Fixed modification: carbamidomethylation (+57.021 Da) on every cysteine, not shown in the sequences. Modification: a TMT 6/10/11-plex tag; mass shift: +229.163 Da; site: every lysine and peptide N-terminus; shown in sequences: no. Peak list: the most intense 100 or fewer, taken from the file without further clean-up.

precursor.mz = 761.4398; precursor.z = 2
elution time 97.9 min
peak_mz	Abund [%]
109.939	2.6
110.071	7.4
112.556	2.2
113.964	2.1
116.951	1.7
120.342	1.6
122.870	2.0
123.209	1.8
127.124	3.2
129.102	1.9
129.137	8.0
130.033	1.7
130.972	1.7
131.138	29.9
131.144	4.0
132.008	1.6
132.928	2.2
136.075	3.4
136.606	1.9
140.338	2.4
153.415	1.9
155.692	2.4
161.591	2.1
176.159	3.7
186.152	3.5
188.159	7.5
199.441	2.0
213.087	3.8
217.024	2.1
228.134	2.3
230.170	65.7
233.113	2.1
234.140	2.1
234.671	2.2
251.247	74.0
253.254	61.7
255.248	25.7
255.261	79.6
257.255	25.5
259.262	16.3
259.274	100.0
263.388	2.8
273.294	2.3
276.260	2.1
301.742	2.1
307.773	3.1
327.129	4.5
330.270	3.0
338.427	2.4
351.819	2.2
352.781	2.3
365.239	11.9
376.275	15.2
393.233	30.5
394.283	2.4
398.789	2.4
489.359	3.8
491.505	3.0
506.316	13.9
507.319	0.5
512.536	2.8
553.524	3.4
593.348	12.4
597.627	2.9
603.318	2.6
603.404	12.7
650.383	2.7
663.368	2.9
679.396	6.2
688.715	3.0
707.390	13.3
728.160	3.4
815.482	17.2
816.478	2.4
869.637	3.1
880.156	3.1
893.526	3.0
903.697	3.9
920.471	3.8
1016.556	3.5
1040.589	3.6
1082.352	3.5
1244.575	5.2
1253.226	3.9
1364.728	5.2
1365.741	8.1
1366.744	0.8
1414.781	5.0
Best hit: YISNPDNLK (prob. 0.99)
Precursor mass error: +3.0 ppm; Matched intensity: 31%; Bond coverage: 7 of 8; From protein: Calcium binding protein 39 (MGAL_10B079328, A0A8B6E768)
Fragment ions: reporter ion = 127.124, reporter ion = 129.137, reporter ion = 131.138, reporter ion = 131.144, imm Y = 136.075, cleaved tag = 230.170, a1 = 365.239, y1 = 376.275, b1 = 393.233, y2 = 489.359, b2 = 506.316, b2 isotope = 507.319, b3 = 593.348, y3 = 603.404, a4 = 679.396, b4 = 707.390, y5 = 815.482, y5 isotope = 816.478, y7 = 1016.556

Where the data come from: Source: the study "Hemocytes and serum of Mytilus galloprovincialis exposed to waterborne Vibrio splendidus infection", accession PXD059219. Sample from Mytilus galloprovincialis. Digestion protease: trypsin. The mass spectrometer used for acquisition was LTQ Orbitrap Elite.